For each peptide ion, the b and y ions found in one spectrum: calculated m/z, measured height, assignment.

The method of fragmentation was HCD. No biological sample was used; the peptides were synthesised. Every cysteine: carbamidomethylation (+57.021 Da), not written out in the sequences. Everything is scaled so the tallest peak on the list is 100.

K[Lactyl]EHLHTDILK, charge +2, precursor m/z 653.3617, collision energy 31
147.11	100	y1+
260.20	61	y2+
295.18	1	y5++
330.17	7	b2+
359.19	3	b5++
373.28	13	y3+
467.22	67	b3+
523.77	32	b8++
553.30	3	y9++
580.31	7	b4+
933.44	71	b7+
976.56	1	y8+
1046.53	62	b8+
1159.61	15	b9+

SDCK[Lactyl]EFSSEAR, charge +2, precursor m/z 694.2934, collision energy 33
175.12	49	y1+
203.07	10	b2+
246.16	22	y2+
375.20	4	y3+
462.23	17	y4+
549.26	100	y5+
696.33	48	y6+
825.37	56	y7+
1025.49	16	y8+

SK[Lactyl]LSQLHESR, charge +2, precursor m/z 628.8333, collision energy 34
175.12	13	y1+
262.15	24	y2+
288.16	79	b2+
321.17	1	y5++
391.19	15	y3+
401.24	26	b3+
428.72	6	y7++
485.26	9	y8++
488.27	3	b4+
528.25	37	y4+
585.32	7	y9++
616.33	2	b5+
641.34	26	y5+
729.41	3	b6+
769.40	20	y6+
856.43	100	y7+
866.47	4	b7+
969.51	99	y8+
995.52	3	b8+
1082.55	1	b9+

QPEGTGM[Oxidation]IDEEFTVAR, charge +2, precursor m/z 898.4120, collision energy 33
175.12	41	y1+
226.12	4	b2+
246.16	27	y2+
345.22	18	y3+
355.16	10	b3+
446.27	26	y4+
593.34	33	y5+
722.38	38	y6+
851.43	60	y7+
966.45	100	y8+
1079.54	71	y9+
1226.57	9	y10+
1283.59	28	y11+
1384.64	6	y12+
1441.66	8	y13+
1570.71	7	y14+

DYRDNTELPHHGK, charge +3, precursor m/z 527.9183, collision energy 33
147.11	24	y1+
204.13	11	y2+
239.63	11	y4++
288.16	43	y5++
341.19	59	y3+
478.25	28	y4+
575.30	100	y5+
664.27	22	b5+
765.32	36	b6+
894.36	95	b7+
1007.44	19	b8+

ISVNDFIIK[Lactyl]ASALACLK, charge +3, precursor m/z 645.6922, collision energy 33
147.11	28	y1+
201.12	45	b2+
260.20	27	y2+
414.23	23	b4+
529.26	36	b5+
551.81	13	b9++
676.33	52	b6+
703.91	100	y12++
789.41	48	b7+
902.50	34	b8+